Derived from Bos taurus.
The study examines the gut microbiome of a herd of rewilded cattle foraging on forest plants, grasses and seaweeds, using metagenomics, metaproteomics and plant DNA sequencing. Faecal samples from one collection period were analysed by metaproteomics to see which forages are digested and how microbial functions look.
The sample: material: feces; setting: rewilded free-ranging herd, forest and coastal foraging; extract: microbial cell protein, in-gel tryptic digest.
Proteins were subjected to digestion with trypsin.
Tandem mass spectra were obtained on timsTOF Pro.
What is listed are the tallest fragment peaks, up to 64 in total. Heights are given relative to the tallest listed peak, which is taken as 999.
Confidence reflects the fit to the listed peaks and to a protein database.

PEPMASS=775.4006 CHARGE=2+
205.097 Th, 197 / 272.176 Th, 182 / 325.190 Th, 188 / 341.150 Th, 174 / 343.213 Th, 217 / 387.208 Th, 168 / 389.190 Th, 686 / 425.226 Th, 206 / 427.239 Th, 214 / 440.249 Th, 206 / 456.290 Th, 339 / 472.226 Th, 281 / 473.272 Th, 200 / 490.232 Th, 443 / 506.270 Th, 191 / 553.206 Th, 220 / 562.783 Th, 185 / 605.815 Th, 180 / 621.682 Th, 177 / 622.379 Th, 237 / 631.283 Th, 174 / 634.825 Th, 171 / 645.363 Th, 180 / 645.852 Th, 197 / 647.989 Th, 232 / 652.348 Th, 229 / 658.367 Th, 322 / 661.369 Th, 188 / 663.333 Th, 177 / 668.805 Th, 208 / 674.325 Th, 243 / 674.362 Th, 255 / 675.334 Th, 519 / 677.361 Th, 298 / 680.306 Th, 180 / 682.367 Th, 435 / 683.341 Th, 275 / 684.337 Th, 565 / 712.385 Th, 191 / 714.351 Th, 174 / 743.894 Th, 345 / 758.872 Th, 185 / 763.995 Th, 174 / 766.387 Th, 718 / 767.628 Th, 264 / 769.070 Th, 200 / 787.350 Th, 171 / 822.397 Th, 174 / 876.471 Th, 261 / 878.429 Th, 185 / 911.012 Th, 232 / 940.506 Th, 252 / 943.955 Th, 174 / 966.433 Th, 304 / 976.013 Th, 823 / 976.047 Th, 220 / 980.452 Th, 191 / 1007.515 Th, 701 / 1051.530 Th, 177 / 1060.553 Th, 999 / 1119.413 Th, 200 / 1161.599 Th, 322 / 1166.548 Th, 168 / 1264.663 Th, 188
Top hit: ALGM[Oxidation]TPSAFW[Oxidation]ALPR - 90%
Modified residues: oxidation on M4 and oxidation on W10
Chemical formula: C71H108N18O19S
Monoisotopic mass: 1548.7759 Da
Share of listed intensity explained: 29%
Bond coverage: 7 of 13
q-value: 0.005
Measured neutral mass: 1548.787 Da
Explained peaks: {"y9": 1060.553, "p-H2O++": 766.387, "b4": 389.190, "b5": 490.232, "y4": 456.290, "y5": 658.367, "y10": 1161.599, "b5-H2O": 472.226, "y12++": 683.341, "y7": 876.471, "b7": 674.325, "y2": 272.176}